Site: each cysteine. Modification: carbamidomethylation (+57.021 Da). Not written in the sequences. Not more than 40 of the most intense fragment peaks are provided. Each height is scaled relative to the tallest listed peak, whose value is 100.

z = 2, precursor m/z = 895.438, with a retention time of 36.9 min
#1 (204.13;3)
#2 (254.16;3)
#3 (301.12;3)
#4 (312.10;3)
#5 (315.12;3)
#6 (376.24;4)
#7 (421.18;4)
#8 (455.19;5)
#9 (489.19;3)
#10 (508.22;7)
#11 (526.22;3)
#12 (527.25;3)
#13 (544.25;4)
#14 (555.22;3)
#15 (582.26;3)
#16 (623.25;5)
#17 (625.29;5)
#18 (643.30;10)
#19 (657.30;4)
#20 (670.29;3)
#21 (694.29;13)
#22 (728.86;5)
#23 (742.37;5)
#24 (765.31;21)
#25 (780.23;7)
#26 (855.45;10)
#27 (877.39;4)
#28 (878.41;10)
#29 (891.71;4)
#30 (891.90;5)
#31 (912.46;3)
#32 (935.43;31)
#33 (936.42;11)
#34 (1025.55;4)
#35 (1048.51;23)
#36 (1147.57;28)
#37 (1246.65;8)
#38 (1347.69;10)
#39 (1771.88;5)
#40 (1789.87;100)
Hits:
- AADGQTVVIGLAADSGCGK: 0.99
Modified residues: only the fixed ones
Calculated monoisotopic mass: 1788.8676 Da
Share of listed intensity explained: 77%
Bonds covered: 12 of 18
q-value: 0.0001
Observed mass: 1788.861 Da
Annotation:
ion	m/z
prec	1789.87
y10	935.43
y12	1147.57
y11	1048.51
y8	765.31
y7	694.29
b7	643.30
b9	855.45
y9	878.41
y14	1347.69
y13	1246.65
y5	508.22
b8	742.37
y6	623.25
b7-H2O	625.29
y4	421.18
b11	1025.55
b4	315.12
b6-H2O	526.22

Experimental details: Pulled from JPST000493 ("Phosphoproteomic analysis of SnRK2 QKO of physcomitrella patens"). Sample conditions: organism: Physcomitrella patens. Protease: trypsin. Measured on TripleTOF 5600.